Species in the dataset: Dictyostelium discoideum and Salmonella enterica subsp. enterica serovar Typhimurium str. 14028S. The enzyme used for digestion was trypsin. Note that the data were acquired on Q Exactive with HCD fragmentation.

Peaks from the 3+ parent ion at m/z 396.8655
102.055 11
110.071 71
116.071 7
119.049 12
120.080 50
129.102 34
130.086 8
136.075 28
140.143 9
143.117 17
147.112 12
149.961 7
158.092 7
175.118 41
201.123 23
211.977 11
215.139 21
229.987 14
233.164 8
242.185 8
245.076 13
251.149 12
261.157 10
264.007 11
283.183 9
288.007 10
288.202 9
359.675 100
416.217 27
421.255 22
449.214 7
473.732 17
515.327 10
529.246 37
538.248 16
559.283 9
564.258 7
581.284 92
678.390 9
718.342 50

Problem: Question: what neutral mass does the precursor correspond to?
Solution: (m/z − 1.00728) × 3 = 1187.575 Da.

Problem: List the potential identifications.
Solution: LEDIHC(+57.02)FVR, confident, 99%

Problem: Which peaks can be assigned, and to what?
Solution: 175.118 -> y1, 421.255 -> y3, 581.284 -> y4, 718.342 -> y5, 359.675 -> y5²⁺, 416.217 -> y6²⁺, 473.732 -> y7²⁺, 538.248 -> y8²⁺, 158.092 -> y1-NH3, 564.258 -> y4-NH3, 529.246 -> y8-H2O²⁺, 215.139 -> a2, 245.076 -> int(ED), 251.149 -> int(IH), 102.055 -> imm E, 110.071 -> imm H, 120.080 -> imm F

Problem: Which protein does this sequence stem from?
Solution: SH3 and F-BAR domain-containing protein DDB_G0274695 (DDB_G0274695, Q555L8, Dictyostelium discoideum), residues 256 to 264.

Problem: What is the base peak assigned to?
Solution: What appears at m/z 359.675 is y5²⁺, namely the last 5 residues (HCFVR), charge 2+.

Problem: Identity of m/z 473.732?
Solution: The peak at m/z 473.732 is the ion y7²⁺, which here means the last 7 residues (DIHCFVR), charge 2+.

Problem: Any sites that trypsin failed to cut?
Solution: There are none.